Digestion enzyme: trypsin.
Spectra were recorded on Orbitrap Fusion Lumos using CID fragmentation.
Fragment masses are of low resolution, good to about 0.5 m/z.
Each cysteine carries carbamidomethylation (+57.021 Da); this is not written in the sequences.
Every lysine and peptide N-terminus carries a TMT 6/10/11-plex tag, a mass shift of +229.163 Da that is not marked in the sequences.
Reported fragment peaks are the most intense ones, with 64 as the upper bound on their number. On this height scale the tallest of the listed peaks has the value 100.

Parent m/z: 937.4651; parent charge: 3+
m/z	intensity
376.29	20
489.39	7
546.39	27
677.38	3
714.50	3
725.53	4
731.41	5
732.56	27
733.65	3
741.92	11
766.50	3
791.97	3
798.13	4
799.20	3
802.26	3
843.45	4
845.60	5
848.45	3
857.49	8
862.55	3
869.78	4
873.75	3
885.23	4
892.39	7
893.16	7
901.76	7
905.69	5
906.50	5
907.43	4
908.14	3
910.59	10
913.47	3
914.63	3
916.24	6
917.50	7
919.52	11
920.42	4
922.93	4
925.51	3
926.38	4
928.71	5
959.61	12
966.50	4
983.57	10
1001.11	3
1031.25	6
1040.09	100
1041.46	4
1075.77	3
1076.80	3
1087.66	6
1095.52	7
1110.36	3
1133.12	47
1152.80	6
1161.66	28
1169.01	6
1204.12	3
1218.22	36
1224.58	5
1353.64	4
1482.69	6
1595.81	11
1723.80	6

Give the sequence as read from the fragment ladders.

The 3+ precursor ion, m/z 937.4651, has neutral mass 2809.373 Da.

y ions: C-terminus first, starting mass water plus a proton (19.018):
y1 376.29: +357.27 = K(+229.16)
y2 489.39: +113.10 = L/I
y3 546.39: +57.00 = G
y4 732.56: +186.17 = W
y5 845.60: +113.04 = L/I
y6 959.61: +114.01 = N
y7 1087.66: +128.05 = Q
Subtracting the last y ion from MH+: 1722.72 = a gap of unknown composition

b series, read from the N-terminus, starting from a proton (1.007):
b(n) 966.50: +965.49 = a gap of unknown composition
b(n) 1095.52: +129.02 = E
b(n) 1224.58: +129.06 = E
b(n) 1353.64: +129.06 = E
b(n) 1482.69: +129.05 = E
b(n) 1595.81: +113.12 = L/I
b(n) 1723.80: +127.99 = Q

What the steps support is <965.49>EEEELQQNLWGLK; they leave the rest open. L stands for leucine or isoleucine, which have the same mass.

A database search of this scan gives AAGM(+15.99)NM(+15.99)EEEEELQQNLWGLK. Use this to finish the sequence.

965.49 = (+229.16)-AAGM(+15.99)NM(+15.99)E (calculated 965.415)
Calculated mass 2809.367 Da; observed 2809.373 Da.

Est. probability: 99%
Labelled peaks: 1040.09: b16++ | 1133.12: b17++ | 1218.22: b19++ | 1161.66: b18++ | 546.39: y3 | 732.56: y4 | 376.29: y1 | 959.61: y6 | 1595.81: b12 | 741.92: b11++ | 983.57: b15++ | 489.39: y2 | 917.50: b14-H2O++ | 1095.52: b8 | 1723.80: b13 | 1482.69: b11 | 1087.66: y7 | 845.60: y5 | 1224.58: b9 | 1353.64: b10 | 966.50: b7 | 926.38: b14++ | 922.93: y13++ | 733.65: y4 isotope | 862.55: b13++ | 677.38: b10++ | 714.50: y4-H2O